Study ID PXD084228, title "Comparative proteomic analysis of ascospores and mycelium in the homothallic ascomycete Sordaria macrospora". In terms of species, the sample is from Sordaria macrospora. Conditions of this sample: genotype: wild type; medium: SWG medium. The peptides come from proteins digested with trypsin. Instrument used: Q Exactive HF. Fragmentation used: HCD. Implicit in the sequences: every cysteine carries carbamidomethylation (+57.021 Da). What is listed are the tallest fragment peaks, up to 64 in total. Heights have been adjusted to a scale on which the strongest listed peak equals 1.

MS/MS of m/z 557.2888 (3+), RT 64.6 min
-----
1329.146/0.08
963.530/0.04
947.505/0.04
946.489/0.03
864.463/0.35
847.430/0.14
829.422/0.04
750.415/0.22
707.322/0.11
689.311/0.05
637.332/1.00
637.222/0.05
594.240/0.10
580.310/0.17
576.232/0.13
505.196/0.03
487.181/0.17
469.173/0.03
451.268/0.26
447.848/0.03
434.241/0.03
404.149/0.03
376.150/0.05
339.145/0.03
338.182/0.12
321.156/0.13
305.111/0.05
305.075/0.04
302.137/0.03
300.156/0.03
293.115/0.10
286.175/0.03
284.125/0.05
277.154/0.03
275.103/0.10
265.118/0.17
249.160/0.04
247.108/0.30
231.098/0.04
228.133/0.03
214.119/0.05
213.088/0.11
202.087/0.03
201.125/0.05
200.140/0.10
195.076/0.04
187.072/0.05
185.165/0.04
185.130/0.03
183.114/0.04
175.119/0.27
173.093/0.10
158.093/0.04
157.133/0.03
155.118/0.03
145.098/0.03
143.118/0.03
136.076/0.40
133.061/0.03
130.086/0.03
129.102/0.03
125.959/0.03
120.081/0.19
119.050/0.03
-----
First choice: EYETALVNLGELYR [0.99]
Modifications: none
Precursor error: +5.2 ppm
Share of listed intensity explained: 76%
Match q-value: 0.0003
Taxon: Sordaria macrospora
Precursor neutral mass: 1668.845 Da
Residues the ladder does not order: E1-Y2, E3-A5
What each peak is:
-----
1329.146/0.08 (?)
963.530/0.04 (y8)
947.505/0.04 (?)
946.489/0.03 (y8-NH3)
864.463/0.35 (y7)
847.430/0.14 (y7-NH3)
829.422/0.04 (?)
750.415/0.22 (y6)
707.322/0.11 (b6)
689.311/0.05 (b6-H2O)
637.332/1.00 (y5)
637.222/0.05 (?)
594.240/0.10 (b5)
580.310/0.17 (y4)
576.232/0.13 (b5-H2O)
505.196/0.03 (b4-H2O)
487.181/0.17 (?)
469.173/0.03 (?)
451.268/0.26 (y3)
447.848/0.03 (?)
434.241/0.03 (y3-NH3)
404.149/0.03 (b3-H2O)
376.150/0.05 (?)
339.145/0.03 (?)
338.182/0.12 (y2)
321.156/0.13 (y2-NH3)
305.111/0.05 (?)
305.075/0.04 (?)
302.137/0.03 (int ETA)
300.156/0.03 (int LGE)
293.115/0.10 (b2)
286.175/0.03 (int TAL)
284.125/0.05 (int ETA-H2O)
277.154/0.03 (int LY)
275.103/0.10 (b2-H2O)
265.118/0.17 (a2)
249.160/0.04 (int LY-CO)
247.108/0.30 (?)
231.098/0.04 (int ET)
228.133/0.03 (int NL)
214.119/0.05 (int VN)
213.088/0.11 (int ET-H2O)
202.087/0.03 (?)
201.125/0.05 (?)
200.140/0.10 (int NL-CO)
195.076/0.04 (?)
187.072/0.05 (int GE)
185.165/0.04 (?)
185.130/0.03 (int AL)
183.114/0.04 (?)
175.119/0.27 (y1)
173.093/0.10 (int TA)
158.093/0.04 (y1-NH3)
157.133/0.03 (int AL-CO)
155.118/0.03 (?)
145.098/0.03 (int TA-CO)
143.118/0.03 (?)
136.076/0.40 (imm. Y)
133.061/0.03 (?)
130.086/0.03 (?)
129.102/0.03 (?)
125.959/0.03 (?)
120.081/0.19 (?)
119.050/0.03 (?)
-----